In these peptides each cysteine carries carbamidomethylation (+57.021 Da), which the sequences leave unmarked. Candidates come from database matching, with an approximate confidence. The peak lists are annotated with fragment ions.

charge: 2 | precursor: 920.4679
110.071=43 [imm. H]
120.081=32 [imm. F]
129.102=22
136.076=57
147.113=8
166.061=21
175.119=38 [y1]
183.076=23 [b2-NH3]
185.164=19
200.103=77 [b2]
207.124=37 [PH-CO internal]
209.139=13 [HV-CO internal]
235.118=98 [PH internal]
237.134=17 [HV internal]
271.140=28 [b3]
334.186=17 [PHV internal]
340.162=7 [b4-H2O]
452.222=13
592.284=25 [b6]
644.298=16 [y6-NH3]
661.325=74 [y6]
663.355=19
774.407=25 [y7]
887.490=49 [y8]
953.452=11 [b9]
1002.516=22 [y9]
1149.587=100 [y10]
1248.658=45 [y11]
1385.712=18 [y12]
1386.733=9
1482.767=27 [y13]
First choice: AQASPHVFDLLPSSSQR (prob. 99%)
Mods: none
Chemical formula: C80H126N24O26
Monoisotopic mass: 1838.9275 Da
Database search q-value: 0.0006
Species: Equus caballus
Peptide ends: one end was not made by the enzyme
Order taken from the database: A1-Q2, P12-Q16

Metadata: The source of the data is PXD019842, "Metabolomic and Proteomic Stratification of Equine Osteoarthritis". Source species: Equus caballus. Recorded for this sample: material: synovial fluid; extract: ProteoMiner depleted. Peptides were produced with trypsin as the protease. The data come from Q Exactive.